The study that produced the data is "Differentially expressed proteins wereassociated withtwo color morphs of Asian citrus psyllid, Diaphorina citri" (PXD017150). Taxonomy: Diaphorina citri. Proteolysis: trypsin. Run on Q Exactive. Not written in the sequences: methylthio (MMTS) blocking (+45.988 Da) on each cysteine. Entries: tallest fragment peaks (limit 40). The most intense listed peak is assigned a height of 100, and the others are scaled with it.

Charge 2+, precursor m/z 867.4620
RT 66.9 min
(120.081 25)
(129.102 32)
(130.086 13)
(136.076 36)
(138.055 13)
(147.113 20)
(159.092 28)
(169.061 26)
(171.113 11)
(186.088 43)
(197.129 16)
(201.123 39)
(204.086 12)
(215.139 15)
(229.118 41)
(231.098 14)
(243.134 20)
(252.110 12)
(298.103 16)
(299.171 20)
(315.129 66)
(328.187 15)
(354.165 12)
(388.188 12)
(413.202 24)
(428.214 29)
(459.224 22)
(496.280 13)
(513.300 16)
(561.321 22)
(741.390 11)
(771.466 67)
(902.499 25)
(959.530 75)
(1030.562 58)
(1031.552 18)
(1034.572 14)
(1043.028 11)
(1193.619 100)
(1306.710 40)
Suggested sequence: GQELLYAGMPISDVLK
Conf.: 99%
Modified residues: none
Formula: C78H128N18O24S
Precursor mass error: +1.4 ppm
Cleavages seen: 10 of 15
Species: Diaphorina citri
Observed mass: 1732.909 Da
Assigned peaks:
(120.081 25) "n/a"
(129.102 32) "y1-H2O"
(130.086 13) "y1-NH3"
(136.076 36) "imm Y"
(138.055 13) "n/a"
(147.113 20) "y1"
(159.092 28) "n/a"
(169.061 26) "b2-NH3"
(171.113 11) "n/a"
(186.088 43) "b2"
(197.129 16) "n/a"
(201.123 39) "IS internal"
(204.086 12) "n/a"
(215.139 15) "EL-CO internal"
(229.118 41) "n/a"
(231.098 14) "n/a"
(243.134 20) "EL internal"
(252.110 12) "n/a"
(298.103 16) "b3-NH3"
(299.171 20) "n/a"
(315.129 66) "b3"
(328.187 15) "DVL internal"
(354.165 12) "n/a"
(388.188 12) "n/a"
(413.202 24) "PISD internal"
(428.214 29) "b4"
(459.224 22) "n/a"
(496.280 13) "n/a"
(513.300 16) "n/a"
(561.321 22) "y5"
(741.390 11) "n/a"
(771.466 67) "y7"
(902.499 25) "y8"
(959.530 75) "y9"
(1030.562 58) "y10"
(1031.552 18) "n/a"
(1034.572 14) "n/a"
(1043.028 11) "n/a"
(1193.619 100) "y11"
(1306.710 40) "y12"